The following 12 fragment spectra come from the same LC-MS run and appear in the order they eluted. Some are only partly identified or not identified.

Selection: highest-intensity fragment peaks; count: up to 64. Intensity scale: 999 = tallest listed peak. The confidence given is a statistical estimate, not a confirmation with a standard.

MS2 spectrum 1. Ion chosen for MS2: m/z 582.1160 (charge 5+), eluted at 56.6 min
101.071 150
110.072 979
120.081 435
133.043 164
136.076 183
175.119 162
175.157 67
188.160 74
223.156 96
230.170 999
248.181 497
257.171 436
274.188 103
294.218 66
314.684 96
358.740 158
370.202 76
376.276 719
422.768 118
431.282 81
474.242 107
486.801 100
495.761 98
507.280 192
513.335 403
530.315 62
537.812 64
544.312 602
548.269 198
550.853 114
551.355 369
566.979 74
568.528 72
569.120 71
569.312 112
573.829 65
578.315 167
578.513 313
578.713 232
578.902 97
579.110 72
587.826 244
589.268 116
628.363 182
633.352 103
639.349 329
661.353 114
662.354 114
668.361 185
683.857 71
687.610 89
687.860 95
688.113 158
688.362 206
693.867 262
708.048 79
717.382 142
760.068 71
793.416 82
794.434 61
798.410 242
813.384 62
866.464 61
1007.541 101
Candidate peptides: {"(tmt)-K(tmt)EQQDSPDGK(tmt)DSFQDHK(tmt) with an M+1 precursor": 0.99}
Intensity explained: 65%
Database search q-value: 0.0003
Stretches of unproven order: P7-D8, G9-D11
Ions assigned: whole tag 230.170 | Imm-H 110.072 | y1 376.276 | b5²⁺ 544.312 | y2²⁺ 257.171 | Imm-F 120.081 | y2 513.335 | b11³⁺ 639.349 | precursor-NH3⁵⁺ 578.513 | b8²⁺ 693.867 | b6²⁺ 587.826 | b15³⁺ 798.410 | precursor-NH3⁵⁺+i 578.713 | y9³⁺ 507.280 | b12³⁺ 668.361 | y3 628.363 | precursor-H2O⁵⁺ 578.315 | b2²⁺ 358.740 | Imm-Q 101.071 | b13³⁺ 717.382 | b3²⁺ 422.768 | b4²⁺ 486.801 | y6²⁺ 495.761 | y3²⁺ 314.684 | y4-NH3²⁺ 370.202 | b14³⁺ 760.068 | b1²⁺ 294.218 | internal DGK(tmt) 530.315 | y11²⁺ 866.464

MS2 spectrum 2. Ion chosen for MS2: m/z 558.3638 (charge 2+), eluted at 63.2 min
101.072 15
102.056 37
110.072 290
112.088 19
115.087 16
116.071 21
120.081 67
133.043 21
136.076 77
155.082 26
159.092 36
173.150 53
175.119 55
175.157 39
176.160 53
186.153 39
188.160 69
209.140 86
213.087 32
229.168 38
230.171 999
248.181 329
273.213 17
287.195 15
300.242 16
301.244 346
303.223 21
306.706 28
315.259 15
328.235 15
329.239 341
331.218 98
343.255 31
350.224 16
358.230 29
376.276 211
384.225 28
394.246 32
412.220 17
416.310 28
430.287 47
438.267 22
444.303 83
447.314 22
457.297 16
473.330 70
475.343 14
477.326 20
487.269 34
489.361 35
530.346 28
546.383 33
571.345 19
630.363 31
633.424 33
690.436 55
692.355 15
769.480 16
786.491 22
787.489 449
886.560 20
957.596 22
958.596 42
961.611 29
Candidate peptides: {"(tmt)-VPGSGIK(tmt)": 0.75}
Ions assigned: whole tag 230.171 | y6 787.489 | a1 301.244 | b1 329.239 | y1 376.276 | y5 690.436 | y2 489.361 | y3 546.383 | y6²⁺ 394.246 | internal PGSGI 412.220 | y6-H2O 769.480

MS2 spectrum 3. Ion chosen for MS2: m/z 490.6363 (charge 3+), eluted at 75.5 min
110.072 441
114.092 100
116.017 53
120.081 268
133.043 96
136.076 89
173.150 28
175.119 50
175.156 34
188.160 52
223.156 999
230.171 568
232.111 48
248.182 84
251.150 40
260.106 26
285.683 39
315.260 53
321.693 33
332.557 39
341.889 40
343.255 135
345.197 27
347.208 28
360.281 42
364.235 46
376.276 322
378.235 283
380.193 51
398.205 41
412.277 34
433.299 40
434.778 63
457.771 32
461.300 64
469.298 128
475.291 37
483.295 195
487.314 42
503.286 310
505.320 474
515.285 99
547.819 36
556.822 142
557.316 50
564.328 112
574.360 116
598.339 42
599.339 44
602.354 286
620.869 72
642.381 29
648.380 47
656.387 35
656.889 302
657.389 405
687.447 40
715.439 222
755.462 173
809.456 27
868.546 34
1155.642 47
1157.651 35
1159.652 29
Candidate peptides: {"K(tmt)NRSLHEK(tmt)": 0.40, "(tmt)-KNRSLHEK(tmt)": 0.20}
The doubt is over which residue is modified.
Ions assigned for the first candidate: whole tag 230.171 | y2 505.320 | Imm-H 110.072 | y1 376.276 | y4²⁺ 378.235 | b4 715.439 | b6²⁺ 483.295 | y4 755.462 | y7²⁺ 556.822 | internal LHE 380.193 | y2-H2O 487.314 | a4 687.447 | b7²⁺ 547.819 | y3²⁺ 321.693 | y3 642.381

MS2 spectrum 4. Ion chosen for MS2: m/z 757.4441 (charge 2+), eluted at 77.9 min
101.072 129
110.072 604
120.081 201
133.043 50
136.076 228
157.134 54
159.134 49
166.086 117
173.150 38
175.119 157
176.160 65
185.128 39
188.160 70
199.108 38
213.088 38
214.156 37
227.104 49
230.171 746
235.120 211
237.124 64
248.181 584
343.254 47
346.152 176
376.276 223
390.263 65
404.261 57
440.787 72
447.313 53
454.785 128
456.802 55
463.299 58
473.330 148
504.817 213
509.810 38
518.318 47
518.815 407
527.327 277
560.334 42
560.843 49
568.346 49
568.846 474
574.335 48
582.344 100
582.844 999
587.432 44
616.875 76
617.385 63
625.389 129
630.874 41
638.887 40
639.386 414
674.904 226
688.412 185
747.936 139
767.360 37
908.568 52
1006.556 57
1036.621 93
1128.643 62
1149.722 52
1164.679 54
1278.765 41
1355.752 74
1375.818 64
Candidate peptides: {"(tmt)-K(tmt)GYTQQLAF": 0.98}
Intensity explained: 43%
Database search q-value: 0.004
Stretches of unproven order: G2-T4
Ions assigned: b6²⁺ 582.844 | whole tag 230.171 | b7²⁺ 639.386 | b5²⁺ 518.815 | Imm-Y 136.076 | b8²⁺ 674.904 | Imm-F 120.081 | Imm-Q 101.072 | b4²⁺ 454.785 | y1 166.086 | b5 1036.621 | y2 237.124 | b6 1164.679 | b4 908.568 | b6-NH3²⁺ 574.335 | b1 587.432 | b7-NH3²⁺ 630.874 | b5-H2O²⁺ 509.810

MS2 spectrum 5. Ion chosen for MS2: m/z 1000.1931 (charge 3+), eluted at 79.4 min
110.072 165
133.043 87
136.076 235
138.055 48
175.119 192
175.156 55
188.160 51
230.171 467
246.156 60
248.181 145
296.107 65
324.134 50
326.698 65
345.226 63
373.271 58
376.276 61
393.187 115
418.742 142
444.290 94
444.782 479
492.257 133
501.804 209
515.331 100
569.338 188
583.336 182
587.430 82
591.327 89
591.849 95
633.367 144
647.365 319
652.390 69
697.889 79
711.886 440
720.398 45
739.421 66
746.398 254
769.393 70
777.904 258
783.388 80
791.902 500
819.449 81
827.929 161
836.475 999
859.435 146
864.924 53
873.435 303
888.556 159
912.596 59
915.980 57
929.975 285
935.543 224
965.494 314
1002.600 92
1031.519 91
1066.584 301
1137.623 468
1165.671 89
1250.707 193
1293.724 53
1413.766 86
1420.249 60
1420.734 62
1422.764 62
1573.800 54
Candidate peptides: {"(tmt)-K(tmt)SVDNYQEC(cam)YLAMVPSHAVVAR with an M+3 precursor": 0.99}
Intensity explained: 78%
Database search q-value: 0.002
Stretches of unproven order: S2-D4
Ions assigned: y8 836.475 | b9²⁺ 791.902 | b4²⁺ 444.782 | y11 1137.623 | whole tag 230.171 | b8²⁺ 711.886 | b7²⁺ 647.365 | b12²⁺ 965.494 | b10²⁺ 873.435 | y10 1066.584 | b11²⁺ 929.975 | Imm-Y 136.076 | y9 935.543 | b5²⁺ 501.804 | y12 1250.707 | y1 175.119 | b6²⁺ 583.336 | Imm-H 110.072 | b4 888.556 | y8²⁺ 418.742 | internal PSHAV 492.257 | internal PSHA 393.187 | y5 515.331 | y4 444.290 | b5 1002.600 | b6 1165.671 | internal PSHAVV 591.327 | Imm-C(cam) 133.043 | y13 1413.766 | b1 587.430 | y8-NH3 819.449 | b9-NH3²⁺ 783.388 | y6 652.390 | y7 739.421 | y6²⁺ 326.698 | y3 345.226 | b8 1422.764 | y2 246.156 | y14 1573.800 | b7 1293.724 | b10-NH3²⁺ 864.924

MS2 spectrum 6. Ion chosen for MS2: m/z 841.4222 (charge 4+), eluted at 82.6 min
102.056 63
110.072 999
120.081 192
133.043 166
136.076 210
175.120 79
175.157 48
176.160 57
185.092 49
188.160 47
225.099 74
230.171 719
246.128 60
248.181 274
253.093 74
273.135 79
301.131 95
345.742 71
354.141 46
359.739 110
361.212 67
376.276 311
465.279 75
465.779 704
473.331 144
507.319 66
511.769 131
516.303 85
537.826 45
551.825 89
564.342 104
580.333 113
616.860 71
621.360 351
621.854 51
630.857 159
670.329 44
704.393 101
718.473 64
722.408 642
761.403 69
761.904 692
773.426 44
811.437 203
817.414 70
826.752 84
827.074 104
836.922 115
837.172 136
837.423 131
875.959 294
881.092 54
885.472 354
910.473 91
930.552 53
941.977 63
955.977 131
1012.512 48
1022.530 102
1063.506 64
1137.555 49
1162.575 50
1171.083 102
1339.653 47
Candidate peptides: {"(tmt)-MK(tmt)PDTAGTFDVEC(cam)LTTDHYTGGMK(tmt)": 0.99}
Intensity explained: 84%
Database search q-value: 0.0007
Stretches of unproven order: P3-D4
Ions assigned: Imm-H 110.072 | whole tag 230.171 | b4²⁺ 465.779 | b10²⁺ 761.904 | y5 722.408 | y6 885.472 | y4 621.360 | y1 376.276 | b12²⁺ 875.959 | Imm-Y 136.076 | b11²⁺ 811.437 | Imm-F 120.081 | Imm-C(cam) 133.043 | b8²⁺ 630.857 | precursor-NH3⁴⁺ 837.172 | y7²⁺ 511.769 | precursor-NH3⁴⁺+i 837.423 | b13²⁺ 955.977 | precursor-H2O⁴⁺ 836.922 | b7²⁺ 580.333 | b2²⁺ 359.739 | y3 564.342 | y7 1022.530 | b17²⁺ 1171.083 | b9²⁺ 704.393 | internal HY 301.131 | b6²⁺ 551.825 | b5²⁺ 516.303 | internal HY-CO 273.135 | internal DH 253.093 | internal DH-CO 225.099 | b1 361.212 | y2 507.319 | b2 718.473 | Imm-E 102.056 | b19³⁺ 881.092 | b4 930.552 | b8-H2O²⁺ 621.854 | b17-NH3²⁺ 1162.575 | y8 1137.555 | b14²⁺ 1012.512 | y10 1339.653 | internal TDH 354.141 | y10²⁺ 670.329

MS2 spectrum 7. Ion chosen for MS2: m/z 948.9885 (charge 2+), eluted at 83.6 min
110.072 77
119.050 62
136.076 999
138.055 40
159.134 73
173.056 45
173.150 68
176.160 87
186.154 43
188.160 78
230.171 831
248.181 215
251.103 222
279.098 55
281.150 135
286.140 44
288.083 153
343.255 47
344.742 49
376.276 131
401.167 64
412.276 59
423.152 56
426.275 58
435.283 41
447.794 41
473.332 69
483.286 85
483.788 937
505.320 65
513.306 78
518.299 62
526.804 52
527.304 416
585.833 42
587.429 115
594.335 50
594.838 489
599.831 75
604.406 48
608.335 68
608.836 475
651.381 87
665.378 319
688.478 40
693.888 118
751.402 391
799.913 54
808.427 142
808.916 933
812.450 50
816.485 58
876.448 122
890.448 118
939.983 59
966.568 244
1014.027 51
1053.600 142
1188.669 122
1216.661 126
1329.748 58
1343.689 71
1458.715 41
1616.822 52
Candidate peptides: {"(tmt)-K(tmt)TYDSYLGDDYV": 0.99}
Intensity explained: 58%
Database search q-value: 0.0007
Stretches of unproven order: Y3-D4
Ions assigned: Imm-Y 136.076 | b10²⁺ 808.916 | whole tag 230.171 | b6²⁺ 608.836 | b9²⁺ 751.402 | b7²⁺ 665.378 | b4 966.568 | internal SY 251.103 | internal GDD 288.083 | b5 1053.600 | y2 281.150 | b6 1216.661 | a6 1188.669 | b8²⁺ 693.888 | b11²⁺ 890.448 | b1 587.429 | b6-H2O²⁺ 599.831 | internal LGDD 401.167 | precursor-H2O²⁺ 939.983 | b7 1329.748 | internal YD 279.098 | b10-H2O²⁺ 799.913 | b10 1616.822 | internal GD 173.056 | internal LGD 286.140 | b2 688.478

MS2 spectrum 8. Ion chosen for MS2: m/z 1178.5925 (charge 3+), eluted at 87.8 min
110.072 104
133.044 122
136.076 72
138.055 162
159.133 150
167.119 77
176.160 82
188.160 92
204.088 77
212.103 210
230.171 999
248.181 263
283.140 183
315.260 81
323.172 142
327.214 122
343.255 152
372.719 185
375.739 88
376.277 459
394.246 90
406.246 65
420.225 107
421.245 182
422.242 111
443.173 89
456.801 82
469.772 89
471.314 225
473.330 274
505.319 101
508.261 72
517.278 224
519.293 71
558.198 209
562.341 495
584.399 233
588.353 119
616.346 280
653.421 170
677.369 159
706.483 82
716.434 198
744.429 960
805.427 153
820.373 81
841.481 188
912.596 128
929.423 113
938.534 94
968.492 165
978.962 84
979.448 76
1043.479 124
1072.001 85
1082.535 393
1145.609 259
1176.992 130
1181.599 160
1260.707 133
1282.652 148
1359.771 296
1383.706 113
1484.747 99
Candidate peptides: {"(tmt)-IQLC(cam)PPPPQVPNAC(cam)DMTTTVNYQDGEK(tmt) with an M+2 precursor": 0.95}
Intensity explained: 68%
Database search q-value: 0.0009
Stretches of unproven order: P7-Q9, P11-M16
Ions assigned: whole tag 230.171 | b4 744.429 | y3 562.341 | y1 376.277 | y7 1082.535 | b10 1359.771 | internal PPPPQV 616.346 | b3 584.399 | b2 471.314 | internal PPPPQ 517.278 | internal PN 212.103 | internal PNAC(cam)D 558.198 | a4 716.434 | b5 841.481 | internal PNA 283.140 | y6 968.492 | y8 1181.599 | y4 677.369 | y5 805.427 | b1 343.255 | y9 1282.652 | internal PPQ 323.172 | b9 1260.707 | Imm-C(cam) 133.044 | y10 1383.706 | internal PPQV 422.242 | internal PPPQ 420.225 | y2 505.319 | y11 1484.747 | b6 938.534 | internal PNAC(cam) 443.173 | a1 315.260 | Imm-Y 136.076 | internal PPPQV 519.293

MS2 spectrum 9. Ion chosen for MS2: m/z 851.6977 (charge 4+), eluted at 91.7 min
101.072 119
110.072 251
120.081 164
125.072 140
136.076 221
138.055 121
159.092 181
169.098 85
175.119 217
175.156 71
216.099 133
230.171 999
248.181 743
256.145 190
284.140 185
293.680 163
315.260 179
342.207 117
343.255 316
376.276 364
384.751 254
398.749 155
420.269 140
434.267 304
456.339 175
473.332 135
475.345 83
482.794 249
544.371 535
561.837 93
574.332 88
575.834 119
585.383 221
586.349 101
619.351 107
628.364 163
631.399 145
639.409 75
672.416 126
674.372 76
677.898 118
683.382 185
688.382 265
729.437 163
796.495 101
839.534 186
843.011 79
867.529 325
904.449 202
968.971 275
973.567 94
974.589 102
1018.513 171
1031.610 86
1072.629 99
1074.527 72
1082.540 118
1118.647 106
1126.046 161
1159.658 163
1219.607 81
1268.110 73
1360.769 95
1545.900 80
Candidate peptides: {"(tmt)-RAEPLAPWSQVEGMEDWEK(tmt)ESALQR with an M+3 precursor": 0.99}
Intensity explained: 43%
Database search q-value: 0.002
Stretches of unproven order: R1-E3, G13-D16, W17-E20, S21-Q24
Ions assigned: whole tag 230.171 | b6 867.529 | b6²⁺ 434.267 | y14²⁺ 968.971 | y9²⁺ 688.382 | b7²⁺ 482.794 | y1 175.119 | y13²⁺ 904.449 | a6 839.534 | b10²⁺ 683.382 | Imm-W 159.092 | y15²⁺ 1018.513 | b3²⁺ 293.680 | y17²⁺ 1126.046 | b5²⁺ 398.749 | Imm-Q 101.072 | b8²⁺ 575.834 | y16²⁺ 1082.540 | b4²⁺ 342.207 | b9²⁺ 619.351 | b3 586.349 | b5 796.495 | y5 574.332 | b10-H2O²⁺ 674.372

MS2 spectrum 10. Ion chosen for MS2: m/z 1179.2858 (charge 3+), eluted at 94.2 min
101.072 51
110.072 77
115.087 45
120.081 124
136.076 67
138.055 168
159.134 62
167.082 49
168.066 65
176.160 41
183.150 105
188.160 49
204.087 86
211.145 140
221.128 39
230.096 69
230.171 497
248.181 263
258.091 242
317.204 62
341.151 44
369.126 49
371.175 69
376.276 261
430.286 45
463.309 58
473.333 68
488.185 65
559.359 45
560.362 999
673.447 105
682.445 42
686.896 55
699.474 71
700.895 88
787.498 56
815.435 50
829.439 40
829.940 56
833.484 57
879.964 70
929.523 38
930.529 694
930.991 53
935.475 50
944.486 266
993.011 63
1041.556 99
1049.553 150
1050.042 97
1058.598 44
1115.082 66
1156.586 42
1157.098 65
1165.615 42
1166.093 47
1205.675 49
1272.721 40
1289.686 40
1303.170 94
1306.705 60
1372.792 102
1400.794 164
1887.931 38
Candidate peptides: {"(tmt)-SILRPSQFGGQPC(cam)TEPLMTFQPC(cam)IPSK(tmt) with an M+1 precursor": 0.99}
Intensity explained: 75%
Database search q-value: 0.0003
Stretches of unproven order: L3-R4, P5-G10, P12-C13, T19-F20
Ions assigned: y3 560.362 | y6 930.529 | whole tag 230.171 | b15²⁺ 944.486 | y1 376.276 | internal PC(cam) 258.091 | b11 1400.794 | b17²⁺ 1049.553 | internal PL 211.145 | Imm-F 120.081 | internal PL-CO 183.150 | y4 673.447 | a11 1372.792 | y7-NH3 1041.556 | b21²⁺ 1303.170 | b11²⁺ 700.895 | b4 699.474 | b14²⁺ 879.964 | internal PC(cam)-CO 230.096 | internal PC(cam)I 371.175 | b18²⁺ 1115.082 | internal PC(cam)TE 488.185 | b16²⁺ 993.011 | b1 317.204 | y9 1306.705 | y2 463.309 | y5 833.484 | b13²⁺+i 829.940 | Imm-Q 101.072 | y12-H2O²⁺ 815.435 | b15-H2O²⁺ 935.475 | b2 430.286 | y7 1058.598 | b4-NH3 682.445 | b19-H2O²⁺ 1156.586 | b10 1272.721 | y9-NH3 1289.686 | b13²⁺ 829.439

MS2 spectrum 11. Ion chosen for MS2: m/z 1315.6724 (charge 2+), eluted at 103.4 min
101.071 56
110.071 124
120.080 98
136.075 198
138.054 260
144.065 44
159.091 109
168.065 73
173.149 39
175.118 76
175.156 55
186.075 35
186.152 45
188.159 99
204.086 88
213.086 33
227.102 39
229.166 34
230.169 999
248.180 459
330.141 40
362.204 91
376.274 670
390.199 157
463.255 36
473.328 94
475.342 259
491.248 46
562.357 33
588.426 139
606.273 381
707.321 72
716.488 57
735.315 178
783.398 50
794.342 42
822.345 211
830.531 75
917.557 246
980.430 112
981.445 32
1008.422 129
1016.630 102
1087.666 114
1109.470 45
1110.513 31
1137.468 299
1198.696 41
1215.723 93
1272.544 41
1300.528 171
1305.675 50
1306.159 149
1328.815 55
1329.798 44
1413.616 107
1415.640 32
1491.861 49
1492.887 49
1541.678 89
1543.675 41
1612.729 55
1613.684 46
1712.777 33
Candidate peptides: {"(tmt)-C(cam)TDESWEYLQAVSNQLVK(tmt) with an M+2 precursor": 0.99}
Intensity explained: 73%
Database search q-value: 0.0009
Stretches of unproven order: none
Ions assigned: whole tag 230.169 | y1 376.274 | b3 606.273 | b7 1137.468 | y2 475.342 | y6 917.557 | b5 822.345 | Imm-Y 136.075 | b4 735.315 | b8 1300.528 | b1 390.199 | precursor-NH3²⁺ 1306.159 | y3 588.426 | b6 1008.422 | y8 1087.666 | a6 980.430 | Imm-W 159.091 | b9 1413.616 | y7 1016.630 | y9 1215.723 | a1 362.204 | b10 1541.678 | y5 830.531 | a4 707.321 | y4 716.488 | Imm-Q 101.071 | y10 1328.815 | b11 1612.729 | precursor-H2O²⁺ 1305.675 | y11 1491.861 | b2 491.248 | a7 1109.470 | a8 1272.544 | y9-NH3 1198.696 | internal SNQ 330.141 | a2 463.255

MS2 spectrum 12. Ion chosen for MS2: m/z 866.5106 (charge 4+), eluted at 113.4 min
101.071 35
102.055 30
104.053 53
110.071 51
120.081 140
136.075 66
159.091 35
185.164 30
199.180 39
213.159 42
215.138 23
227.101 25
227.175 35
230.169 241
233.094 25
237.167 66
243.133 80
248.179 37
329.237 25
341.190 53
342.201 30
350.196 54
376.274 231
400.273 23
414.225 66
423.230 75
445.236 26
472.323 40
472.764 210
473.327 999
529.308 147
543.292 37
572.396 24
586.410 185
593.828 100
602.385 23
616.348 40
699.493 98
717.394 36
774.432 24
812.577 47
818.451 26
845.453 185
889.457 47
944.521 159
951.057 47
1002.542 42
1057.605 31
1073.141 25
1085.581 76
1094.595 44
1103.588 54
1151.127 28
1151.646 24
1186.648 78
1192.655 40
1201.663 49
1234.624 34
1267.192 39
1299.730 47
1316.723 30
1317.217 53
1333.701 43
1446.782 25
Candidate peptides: {"(tmt)-VAESTQVLELPFK(tmt)GDDITM(ox)VLILPK(tmt) with an M+3 precursor": 0.99}
Intensity explained: 70%
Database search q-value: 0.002
Stretches of unproven order: E3-S4, P11-K13, G14-D16, M19-V20
Ions assigned: y2 473.327 | whole tag 230.169 | y1 376.274 | b6 845.453 | y3 586.410 | b7 944.521 | Imm-F 120.081 | y4 699.493 | internal LE 243.133 | b9 1186.648 | b16-H2O²⁺ 1085.581 | y2²⁺ 237.167 | Imm-M 104.053 | b18²⁺ 1201.663 | y5 812.577 | b10 1299.730 | b13²⁺ 951.057 | internal PFK(tmt)GDD 889.457 | b16²⁺ 1094.595 | internal VL 213.159 | b4 616.348 | b18-H2O²⁺ 1192.655 | internal LI-CO 199.180 | b5 717.394 | Imm-Q 101.071 | internal LI 227.175 | b8 1057.605 | Imm-E 102.055 | internal VLE 342.201 | internal VL-CO 185.164 | b17²⁺ 1151.127 | b1 329.237 | internal PFK(tmt)GD 774.432 | internal PFK(tmt) 602.385 | internal IT 215.138 | b2 400.273

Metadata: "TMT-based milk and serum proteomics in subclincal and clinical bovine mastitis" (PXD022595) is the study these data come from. The analysed material came from Bos taurus. Proteolysis was carried out with trypsin. Tandem mass spectra were obtained on Q Exactive.